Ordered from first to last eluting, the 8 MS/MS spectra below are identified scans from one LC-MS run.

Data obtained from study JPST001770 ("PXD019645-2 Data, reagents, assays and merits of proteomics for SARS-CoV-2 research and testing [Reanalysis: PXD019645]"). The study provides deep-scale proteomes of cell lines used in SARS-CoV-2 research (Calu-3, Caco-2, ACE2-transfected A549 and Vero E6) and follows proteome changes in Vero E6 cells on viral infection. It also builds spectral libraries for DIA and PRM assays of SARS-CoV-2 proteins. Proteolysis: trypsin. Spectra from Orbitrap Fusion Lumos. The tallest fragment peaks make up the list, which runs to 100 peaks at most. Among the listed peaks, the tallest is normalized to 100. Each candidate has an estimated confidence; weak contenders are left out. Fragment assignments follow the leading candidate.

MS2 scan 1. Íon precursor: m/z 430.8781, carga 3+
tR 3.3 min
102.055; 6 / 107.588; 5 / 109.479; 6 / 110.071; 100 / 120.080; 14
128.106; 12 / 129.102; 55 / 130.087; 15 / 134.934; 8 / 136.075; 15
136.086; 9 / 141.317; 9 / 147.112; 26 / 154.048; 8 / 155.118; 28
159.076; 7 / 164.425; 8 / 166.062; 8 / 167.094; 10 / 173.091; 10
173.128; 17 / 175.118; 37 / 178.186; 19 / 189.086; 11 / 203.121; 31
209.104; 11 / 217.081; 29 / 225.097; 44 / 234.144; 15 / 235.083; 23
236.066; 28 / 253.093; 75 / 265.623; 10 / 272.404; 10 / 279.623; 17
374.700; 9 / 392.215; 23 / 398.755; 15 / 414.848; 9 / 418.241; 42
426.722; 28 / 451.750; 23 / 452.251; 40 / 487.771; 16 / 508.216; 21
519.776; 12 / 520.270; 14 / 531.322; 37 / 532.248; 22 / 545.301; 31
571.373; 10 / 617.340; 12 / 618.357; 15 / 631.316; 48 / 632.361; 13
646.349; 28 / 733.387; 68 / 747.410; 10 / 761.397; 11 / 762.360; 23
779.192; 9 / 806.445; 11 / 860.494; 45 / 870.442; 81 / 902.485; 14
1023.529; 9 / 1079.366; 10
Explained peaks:
175.118 → y1
418.241 → y4
531.322 → y5
646.349 → y6
733.387 → y7
870.442 → y8
519.776 → y10++
253.093 → b2
279.623 → b5++
426.722 → y8-H2O++
235.083 → b2-H2O
225.097 → a2
508.216 → internal-PAHSD
110.071 → imm H
Sequences that fit:
1. DHPAHSDLGSVR 99%

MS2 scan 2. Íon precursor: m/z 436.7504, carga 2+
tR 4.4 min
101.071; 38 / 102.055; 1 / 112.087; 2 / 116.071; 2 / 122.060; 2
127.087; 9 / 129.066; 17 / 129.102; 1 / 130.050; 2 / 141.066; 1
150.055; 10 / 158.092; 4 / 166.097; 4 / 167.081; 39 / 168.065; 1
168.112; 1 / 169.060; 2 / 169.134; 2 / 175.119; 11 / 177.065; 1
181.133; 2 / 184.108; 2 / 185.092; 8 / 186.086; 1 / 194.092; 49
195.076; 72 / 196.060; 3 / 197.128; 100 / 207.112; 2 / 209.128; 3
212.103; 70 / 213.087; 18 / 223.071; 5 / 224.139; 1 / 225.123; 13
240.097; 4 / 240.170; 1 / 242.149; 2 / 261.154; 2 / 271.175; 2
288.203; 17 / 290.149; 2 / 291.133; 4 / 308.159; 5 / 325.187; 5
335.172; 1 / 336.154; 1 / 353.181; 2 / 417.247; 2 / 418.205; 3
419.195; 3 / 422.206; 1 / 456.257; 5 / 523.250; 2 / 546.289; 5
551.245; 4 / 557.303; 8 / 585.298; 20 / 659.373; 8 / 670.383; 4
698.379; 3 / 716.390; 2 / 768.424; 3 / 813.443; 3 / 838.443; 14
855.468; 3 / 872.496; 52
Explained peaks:
175.119 → y1
288.203 → y2
417.247 → y3
546.289 → y4
716.390 → y6
456.257 → b4
585.298 → b5
698.379 → b6
158.092 → y1-NH3
271.175 → y2-NH3
557.303 → a5
670.383 → a6
872.496 → precursor
102.055 → imm E
112.087 → imm R-NH3
Sequences that fit:
1. RAVEEIR 85%

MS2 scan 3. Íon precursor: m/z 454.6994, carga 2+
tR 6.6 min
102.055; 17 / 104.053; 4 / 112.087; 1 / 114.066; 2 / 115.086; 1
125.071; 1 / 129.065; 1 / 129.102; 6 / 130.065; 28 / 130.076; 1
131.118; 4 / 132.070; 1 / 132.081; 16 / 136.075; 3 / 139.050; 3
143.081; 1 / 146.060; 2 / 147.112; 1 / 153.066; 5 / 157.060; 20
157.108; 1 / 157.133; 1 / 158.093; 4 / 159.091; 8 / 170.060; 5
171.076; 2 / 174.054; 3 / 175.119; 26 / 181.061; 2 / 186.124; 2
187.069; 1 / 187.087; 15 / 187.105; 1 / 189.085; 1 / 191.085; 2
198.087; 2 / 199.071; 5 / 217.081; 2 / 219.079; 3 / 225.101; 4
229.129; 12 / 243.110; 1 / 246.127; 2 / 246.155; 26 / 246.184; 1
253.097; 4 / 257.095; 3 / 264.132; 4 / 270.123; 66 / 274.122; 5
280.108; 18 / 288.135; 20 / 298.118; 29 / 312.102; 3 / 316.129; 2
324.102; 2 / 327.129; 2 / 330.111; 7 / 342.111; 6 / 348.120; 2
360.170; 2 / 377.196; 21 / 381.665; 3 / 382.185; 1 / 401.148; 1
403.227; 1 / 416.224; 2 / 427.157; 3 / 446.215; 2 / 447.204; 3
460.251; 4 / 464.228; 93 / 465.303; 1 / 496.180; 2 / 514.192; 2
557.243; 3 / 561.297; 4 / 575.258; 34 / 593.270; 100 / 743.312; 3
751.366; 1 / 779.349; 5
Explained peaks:
175.119 → y1
246.155 → y2
377.196 → y3
464.228 → y4
593.270 → y5
779.349 → y6
316.129 → b2
157.108 → y1-H2O
158.093 → y1-NH3
229.129 → y2-NH3
360.170 → y3-NH3
446.215 → y4-H2O
447.204 → y4-NH3
575.258 → y5-H2O
381.665 → y6-NH3++
298.118 → b2-H2O
427.157 → b3-H2O
514.192 → b4-H2O
102.055 → a1
288.135 → a2
189.085 → internal-ES-CO
191.085 → internal-SM-CO
199.071 → internal-ES-H2O
217.081 → internal-ES
219.079 → internal-SM
330.111 → internal-ESM-H2O
348.120 → internal-ESM
104.053 → imm M
112.087 → imm R-NH3
159.091 → imm W
Sequences that fit:
1. EWESMAR 99%

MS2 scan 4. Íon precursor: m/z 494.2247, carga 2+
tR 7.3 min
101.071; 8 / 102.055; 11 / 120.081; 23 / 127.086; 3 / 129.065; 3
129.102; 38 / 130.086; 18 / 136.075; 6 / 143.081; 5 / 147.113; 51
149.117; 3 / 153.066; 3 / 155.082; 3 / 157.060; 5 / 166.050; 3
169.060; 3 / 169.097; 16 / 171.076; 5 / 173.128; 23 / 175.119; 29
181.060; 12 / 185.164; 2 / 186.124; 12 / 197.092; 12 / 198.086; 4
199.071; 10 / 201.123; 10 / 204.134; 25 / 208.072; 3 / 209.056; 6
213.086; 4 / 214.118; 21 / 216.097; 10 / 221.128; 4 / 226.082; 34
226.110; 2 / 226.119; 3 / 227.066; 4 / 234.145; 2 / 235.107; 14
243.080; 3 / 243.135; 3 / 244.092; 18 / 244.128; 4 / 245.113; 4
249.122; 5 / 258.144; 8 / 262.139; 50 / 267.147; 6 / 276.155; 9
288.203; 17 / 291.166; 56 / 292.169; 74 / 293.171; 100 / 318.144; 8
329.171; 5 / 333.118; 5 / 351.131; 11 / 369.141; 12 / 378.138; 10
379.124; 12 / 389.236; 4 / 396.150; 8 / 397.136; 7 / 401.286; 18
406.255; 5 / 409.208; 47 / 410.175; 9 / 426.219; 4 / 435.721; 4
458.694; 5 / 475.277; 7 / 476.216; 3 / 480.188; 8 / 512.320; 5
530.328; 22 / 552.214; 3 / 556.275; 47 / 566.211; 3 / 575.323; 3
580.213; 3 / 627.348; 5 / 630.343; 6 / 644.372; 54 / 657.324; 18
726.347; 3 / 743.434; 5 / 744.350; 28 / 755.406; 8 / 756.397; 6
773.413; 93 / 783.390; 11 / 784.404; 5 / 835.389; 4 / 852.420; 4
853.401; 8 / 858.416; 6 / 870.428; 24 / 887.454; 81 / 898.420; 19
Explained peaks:
147.113 → y1
262.139 → y2
409.208 → y3
556.275 → y4
657.324 → y5
744.350 → y6
244.092 → b2
129.102 → y1-H2O
130.086 → y1-NH3
244.128 → y2-H2O
245.113 → y2-NH3
726.347 → y6-H2O
226.082 → b2-H2O
227.066 → b2-NH3
102.055 → a1
216.097 → a2
120.081 → imm F
Sequences that fit:
1. ENSTFFDK 99%

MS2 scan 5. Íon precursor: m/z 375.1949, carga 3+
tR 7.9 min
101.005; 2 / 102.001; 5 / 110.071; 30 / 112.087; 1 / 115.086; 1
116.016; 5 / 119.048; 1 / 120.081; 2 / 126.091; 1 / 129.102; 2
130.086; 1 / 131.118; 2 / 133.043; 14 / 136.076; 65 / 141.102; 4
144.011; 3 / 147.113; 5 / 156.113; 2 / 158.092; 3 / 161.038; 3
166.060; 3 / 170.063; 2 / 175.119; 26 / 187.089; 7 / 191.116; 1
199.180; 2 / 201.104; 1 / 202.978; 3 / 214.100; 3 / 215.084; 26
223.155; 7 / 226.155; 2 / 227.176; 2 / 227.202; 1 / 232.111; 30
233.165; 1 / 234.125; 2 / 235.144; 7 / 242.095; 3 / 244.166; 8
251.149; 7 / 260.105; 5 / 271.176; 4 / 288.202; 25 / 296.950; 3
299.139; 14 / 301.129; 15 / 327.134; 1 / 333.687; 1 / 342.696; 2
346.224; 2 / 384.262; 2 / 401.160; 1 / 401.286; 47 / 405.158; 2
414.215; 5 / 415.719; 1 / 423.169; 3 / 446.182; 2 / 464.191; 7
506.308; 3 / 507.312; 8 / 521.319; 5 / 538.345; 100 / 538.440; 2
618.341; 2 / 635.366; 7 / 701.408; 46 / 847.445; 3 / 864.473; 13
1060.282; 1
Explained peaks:
175.119 → y1
288.202 → y2
401.286 → y3
538.345 → y4
701.408 → y5
864.473 → y6
260.105 → b2
423.169 → b3
158.092 → y1-NH3
271.176 → y2-NH3
384.262 → y3-NH3
521.319 → y4-NH3
342.696 → y5-NH3++
847.445 → y6-NH3
242.095 → b2-H2O
405.158 → b3-H2O
133.043 → a1
232.111 → a2
199.180 → internal-IL-CO
223.155 → internal-HI-CO
227.176 → internal-IL
251.149 → internal-HI
299.139 → internal-YY-CO
301.129 → internal-YH
327.134 → internal-YY
414.215 → internal-YHI
464.191 → internal-YYH
110.071 → imm H
112.087 → imm R-NH3
136.076 → imm Y
Sequences that fit:
1. C(+57.02)VYYHILR 99%

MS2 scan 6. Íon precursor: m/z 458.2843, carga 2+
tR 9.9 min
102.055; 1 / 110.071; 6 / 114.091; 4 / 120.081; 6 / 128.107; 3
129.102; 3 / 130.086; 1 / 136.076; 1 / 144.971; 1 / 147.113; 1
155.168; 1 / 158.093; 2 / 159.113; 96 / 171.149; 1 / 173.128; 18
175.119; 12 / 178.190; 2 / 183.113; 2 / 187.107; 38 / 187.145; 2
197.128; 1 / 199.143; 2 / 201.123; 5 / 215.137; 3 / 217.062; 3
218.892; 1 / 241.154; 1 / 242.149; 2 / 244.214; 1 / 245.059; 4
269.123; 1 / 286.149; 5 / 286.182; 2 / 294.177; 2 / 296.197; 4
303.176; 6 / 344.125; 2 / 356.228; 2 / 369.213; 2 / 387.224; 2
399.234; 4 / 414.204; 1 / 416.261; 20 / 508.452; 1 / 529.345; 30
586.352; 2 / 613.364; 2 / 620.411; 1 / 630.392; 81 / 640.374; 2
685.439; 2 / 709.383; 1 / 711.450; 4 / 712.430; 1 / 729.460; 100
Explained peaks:
175.119 → y1
303.176 → y2
416.261 → y3
529.345 → y4
630.392 → y5
729.460 → y6
187.107 → b2
387.224 → b4
158.093 → y1-NH3
286.149 → y2-NH3
399.234 → y3-NH3
613.364 → y5-NH3
711.450 → y6-H2O
712.430 → y6-NH3
356.228 → y6-H2O++
369.213 → b4-H2O
159.113 → a2
171.149 → internal-VV-CO
173.128 → internal-VT-CO
183.113 → internal-VT-H2O
187.145 → internal-TL-CO
197.128 → internal-TL-H2O
199.143 → internal-VV
201.123 → internal-VT
215.137 → internal-TL
242.149 → internal-LQ
Sequences that fit:
1. SVVTLLQR 99%

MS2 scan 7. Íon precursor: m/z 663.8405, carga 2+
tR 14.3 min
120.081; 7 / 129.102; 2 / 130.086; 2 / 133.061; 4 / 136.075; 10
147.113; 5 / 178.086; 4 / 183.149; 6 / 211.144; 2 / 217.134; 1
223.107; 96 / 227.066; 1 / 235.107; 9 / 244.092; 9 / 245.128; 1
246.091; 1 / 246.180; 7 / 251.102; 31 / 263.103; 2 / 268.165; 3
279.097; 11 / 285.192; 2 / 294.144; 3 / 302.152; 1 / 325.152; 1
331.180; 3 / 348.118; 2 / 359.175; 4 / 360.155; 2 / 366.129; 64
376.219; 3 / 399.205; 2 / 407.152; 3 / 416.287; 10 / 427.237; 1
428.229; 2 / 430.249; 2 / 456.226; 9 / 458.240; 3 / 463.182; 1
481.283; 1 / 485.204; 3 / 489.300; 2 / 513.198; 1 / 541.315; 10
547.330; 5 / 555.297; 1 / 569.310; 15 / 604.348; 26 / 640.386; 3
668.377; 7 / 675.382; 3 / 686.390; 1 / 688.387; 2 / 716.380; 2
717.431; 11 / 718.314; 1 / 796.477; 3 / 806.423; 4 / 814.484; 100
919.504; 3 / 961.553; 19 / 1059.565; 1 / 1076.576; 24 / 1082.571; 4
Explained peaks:
147.113 → y1
246.180 → y2
416.287 → y4
547.330 → y5
604.348 → y6
717.431 → y7
814.484 → y8
961.553 → y9
481.283 → y9++
1076.576 → y10
251.102 → b2
366.129 → b3
513.198 → b4
129.102 → y1-H2O
130.086 → y1-NH3
348.118 → b3-H2O
223.107 → a2
485.204 → a4
183.149 → internal-PI-CO
211.144 → internal-PI
217.134 → internal-FP-CO
235.107 → internal-DF-CO
245.128 → internal-FP
246.091 → internal-GMG
263.103 → internal-DF
268.165 → internal-PIG
279.097 → internal-YD
302.152 → internal-IGM
359.175 → internal-IGMG
360.155 → internal-DFP
399.205 → internal-PIGM
456.226 → internal-PIGMG
569.310 → internal-PIGMGI
120.081 → imm F
136.075 → imm Y
Sequences that fit:
1. SYDFPIGMGIVK 99%
Likely co-fragmented peptide: DQYLMWLTQK [z=2] - b2 244.092, y3 376.219, b3 407.152, y4 489.300, y5 675.382, y6 806.423, y7 919.504, y8 1082.571

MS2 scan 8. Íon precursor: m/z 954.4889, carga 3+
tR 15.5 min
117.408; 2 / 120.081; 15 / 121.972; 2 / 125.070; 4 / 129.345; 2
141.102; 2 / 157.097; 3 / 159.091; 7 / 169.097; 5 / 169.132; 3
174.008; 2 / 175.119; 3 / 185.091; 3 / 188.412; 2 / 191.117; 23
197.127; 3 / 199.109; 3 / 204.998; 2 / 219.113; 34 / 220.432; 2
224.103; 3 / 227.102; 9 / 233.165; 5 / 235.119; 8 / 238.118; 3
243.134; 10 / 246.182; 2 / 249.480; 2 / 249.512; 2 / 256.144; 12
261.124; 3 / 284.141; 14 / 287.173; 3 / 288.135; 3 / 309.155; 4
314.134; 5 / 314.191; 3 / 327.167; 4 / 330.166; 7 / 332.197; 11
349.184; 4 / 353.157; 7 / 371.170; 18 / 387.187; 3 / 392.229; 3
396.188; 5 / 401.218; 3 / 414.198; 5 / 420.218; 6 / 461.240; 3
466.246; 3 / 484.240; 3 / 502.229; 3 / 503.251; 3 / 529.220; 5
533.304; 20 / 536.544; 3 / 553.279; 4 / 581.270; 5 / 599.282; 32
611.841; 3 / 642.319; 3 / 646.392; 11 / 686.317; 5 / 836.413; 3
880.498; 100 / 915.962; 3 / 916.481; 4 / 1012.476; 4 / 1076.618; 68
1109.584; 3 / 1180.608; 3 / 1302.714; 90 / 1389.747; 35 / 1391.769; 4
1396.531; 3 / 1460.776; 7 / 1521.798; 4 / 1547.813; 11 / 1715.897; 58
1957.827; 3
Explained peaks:
175.119 → y1
349.184 → y3
420.218 → y4
533.304 → y5
646.392 → y6
392.229 → y7++
880.498 → y8
1076.618 → y10
1302.714 → y12
1389.747 → y13
1460.776 → y14
1547.813 → y15
1715.897 → y17
915.962 → y18++
219.113 → b2
332.197 → b3
461.240 → b4
314.191 → b3-H2O
191.117 → a2
141.102 → internal-PA-CO
157.097 → internal-SP-CO
169.097 → internal-PA
169.132 → internal-PV-CO
185.091 → internal-SP
197.127 → internal-PV
199.109 → internal-PE-CO
227.102 → internal-PE
235.119 → internal-PH
243.134 → internal-LE
256.144 → internal-PW-CO
284.141 → internal-PW
314.134 → internal-ESP
327.167 → internal-PASA
330.166 → internal-LES
371.170 → internal-SPW
414.198 → internal-PASAS
502.229 → internal-WSLD
599.282 → internal-PWSLD
120.081 → imm F
159.091 → imm W
Sequences that fit:
1. AFLESPWSLDPASASPEPVPHILASSR 99%